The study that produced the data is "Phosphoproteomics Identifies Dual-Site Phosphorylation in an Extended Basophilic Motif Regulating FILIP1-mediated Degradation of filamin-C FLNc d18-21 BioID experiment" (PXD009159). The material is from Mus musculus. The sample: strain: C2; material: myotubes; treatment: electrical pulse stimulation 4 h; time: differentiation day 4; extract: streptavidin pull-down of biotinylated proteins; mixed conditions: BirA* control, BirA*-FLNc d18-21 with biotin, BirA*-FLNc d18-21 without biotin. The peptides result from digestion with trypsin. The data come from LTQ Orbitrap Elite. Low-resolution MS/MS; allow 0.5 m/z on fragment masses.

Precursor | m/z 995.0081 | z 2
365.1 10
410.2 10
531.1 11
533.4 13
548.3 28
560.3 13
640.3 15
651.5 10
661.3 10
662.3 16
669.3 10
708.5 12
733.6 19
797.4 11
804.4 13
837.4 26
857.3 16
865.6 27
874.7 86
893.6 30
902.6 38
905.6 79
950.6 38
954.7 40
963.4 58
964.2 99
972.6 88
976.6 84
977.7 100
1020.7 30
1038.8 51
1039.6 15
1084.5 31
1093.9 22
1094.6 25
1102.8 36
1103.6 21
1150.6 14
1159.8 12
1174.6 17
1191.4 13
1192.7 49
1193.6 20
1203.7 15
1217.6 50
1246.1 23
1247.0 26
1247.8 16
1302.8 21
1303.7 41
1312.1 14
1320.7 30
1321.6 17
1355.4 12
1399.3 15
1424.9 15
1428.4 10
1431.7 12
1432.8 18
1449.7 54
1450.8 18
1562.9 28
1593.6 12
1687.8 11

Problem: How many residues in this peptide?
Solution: 18 residues long.

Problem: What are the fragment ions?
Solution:
y4	533.4
y5	662.3
y6	733.6
y7	804.4
y8	905.6
y9	1020.7
y11	1192.7
y12	1320.7
y13	1449.7
y14	1562.9
y16^2+	874.7
b6	669.3
b7	797.4
b10	1084.5
y11-H2O	1174.6
y13-H2O	1431.7
y13-NH3	1432.8
y16-H2O^2+	865.6
b4-NH3	410.2
b8-NH3	837.4
b16-H2O	1687.8
y11 13C	1193.6
y12 13C	1321.6
y13 13C	1450.8

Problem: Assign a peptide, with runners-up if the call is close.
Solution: LQGQLEQGDDTAAEK[Label:13C(6)15N(2)]LEK[Label:13C(6)15N(2)]
Confidence in the match: 99%
Other possibilities: none

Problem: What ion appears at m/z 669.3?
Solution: m/z 669.3 represents b6, namely the first 6 residues (LQGQLE), charge 1+.

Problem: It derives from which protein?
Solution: ATP-binding cassette sub-family F member 1 (Abcf1, Q6P542), residues 389 to 406.

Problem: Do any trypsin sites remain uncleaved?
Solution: None present.